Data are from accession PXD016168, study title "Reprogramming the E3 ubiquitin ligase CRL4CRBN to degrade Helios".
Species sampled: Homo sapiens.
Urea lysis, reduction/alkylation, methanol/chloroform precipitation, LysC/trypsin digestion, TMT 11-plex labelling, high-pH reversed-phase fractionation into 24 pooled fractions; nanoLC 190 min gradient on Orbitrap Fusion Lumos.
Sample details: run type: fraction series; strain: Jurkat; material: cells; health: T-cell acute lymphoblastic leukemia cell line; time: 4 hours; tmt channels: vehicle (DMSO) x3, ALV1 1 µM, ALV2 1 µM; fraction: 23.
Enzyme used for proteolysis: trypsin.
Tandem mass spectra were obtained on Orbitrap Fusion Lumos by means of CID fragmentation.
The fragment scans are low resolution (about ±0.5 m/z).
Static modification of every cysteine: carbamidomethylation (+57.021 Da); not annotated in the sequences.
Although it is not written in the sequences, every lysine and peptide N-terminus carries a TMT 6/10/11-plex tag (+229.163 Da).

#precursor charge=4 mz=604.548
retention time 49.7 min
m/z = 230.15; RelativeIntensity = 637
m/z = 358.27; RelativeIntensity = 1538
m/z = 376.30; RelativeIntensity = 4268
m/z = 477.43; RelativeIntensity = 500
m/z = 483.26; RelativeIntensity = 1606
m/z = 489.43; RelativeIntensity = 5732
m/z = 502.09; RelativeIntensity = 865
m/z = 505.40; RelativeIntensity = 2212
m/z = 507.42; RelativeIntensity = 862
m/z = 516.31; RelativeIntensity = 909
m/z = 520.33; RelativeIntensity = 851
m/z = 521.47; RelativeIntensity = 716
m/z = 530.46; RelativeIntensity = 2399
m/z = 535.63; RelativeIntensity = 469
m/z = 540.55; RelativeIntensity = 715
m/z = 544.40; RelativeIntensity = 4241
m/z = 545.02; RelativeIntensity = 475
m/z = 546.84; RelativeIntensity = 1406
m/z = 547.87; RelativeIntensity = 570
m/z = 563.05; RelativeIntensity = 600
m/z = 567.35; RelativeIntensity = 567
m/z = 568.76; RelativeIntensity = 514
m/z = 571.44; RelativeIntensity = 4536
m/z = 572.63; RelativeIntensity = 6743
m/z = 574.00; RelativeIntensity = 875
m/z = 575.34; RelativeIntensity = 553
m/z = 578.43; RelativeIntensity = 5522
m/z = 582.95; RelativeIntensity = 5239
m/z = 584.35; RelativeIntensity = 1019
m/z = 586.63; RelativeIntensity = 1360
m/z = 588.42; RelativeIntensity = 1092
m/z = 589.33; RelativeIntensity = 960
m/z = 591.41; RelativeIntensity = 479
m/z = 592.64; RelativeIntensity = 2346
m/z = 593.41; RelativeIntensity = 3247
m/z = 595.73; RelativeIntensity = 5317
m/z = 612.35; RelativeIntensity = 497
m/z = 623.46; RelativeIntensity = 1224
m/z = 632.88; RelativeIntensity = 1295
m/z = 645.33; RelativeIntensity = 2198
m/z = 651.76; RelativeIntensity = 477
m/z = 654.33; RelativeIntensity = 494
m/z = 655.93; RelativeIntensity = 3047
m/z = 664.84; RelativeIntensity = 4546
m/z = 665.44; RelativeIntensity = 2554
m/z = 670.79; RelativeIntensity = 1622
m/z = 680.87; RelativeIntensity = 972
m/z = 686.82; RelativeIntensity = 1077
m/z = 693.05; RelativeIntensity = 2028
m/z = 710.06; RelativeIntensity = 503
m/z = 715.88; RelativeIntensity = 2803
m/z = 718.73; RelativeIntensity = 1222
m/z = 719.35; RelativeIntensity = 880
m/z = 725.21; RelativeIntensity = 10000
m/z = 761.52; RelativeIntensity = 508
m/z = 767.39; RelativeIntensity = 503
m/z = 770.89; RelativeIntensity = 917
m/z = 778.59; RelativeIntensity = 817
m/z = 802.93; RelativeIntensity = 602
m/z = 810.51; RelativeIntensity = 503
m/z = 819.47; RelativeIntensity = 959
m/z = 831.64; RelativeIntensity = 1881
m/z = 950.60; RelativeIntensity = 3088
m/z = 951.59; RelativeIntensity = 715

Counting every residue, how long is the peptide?
It has 21 residues.

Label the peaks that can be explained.
| m/z | ion |
|---|---|
| 725.21 | b19 3+ |
| 489.43 | y14 3+ |
| 664.84 | y13 2+ |
| 544.40 | b8 2+ |
| 950.60 | b7 |
| 665.44 | b4 |
| 693.05 | b11 2+ |
| 831.64 | b14 2+ |
| 358.27 | b1 |
| 546.84 | y16 3+ |
| 632.88 | b16 3+ |
| 686.82 | y20 3+ |
| 819.47 | y16 2+ |
| 770.89 | b20 3+ |
| 516.31 | y10 2+ |
| 507.42 | y10-H2O 2+ |
| 520.33 | y5 |
| 778.59 | b5 |
| 951.59 | b7 isotope |
| 802.93 | b13 2+ |
| 761.52 | b5-NH3 |
| 810.51 | y16-H2O 2+ |

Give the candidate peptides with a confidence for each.
QPPLLGDHPAEYGGPHGGYHS (confidence 99%)

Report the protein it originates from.
Heterogeneous nuclear ribonucleoprotein L (HNRNPL, P14866), residues 306 to 326.

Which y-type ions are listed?
y5, y10, y13, y14, y16 and y20.

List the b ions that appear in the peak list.
b1, b4, b5, b7, b8, b11, b13, b14, b16, b19 and b20.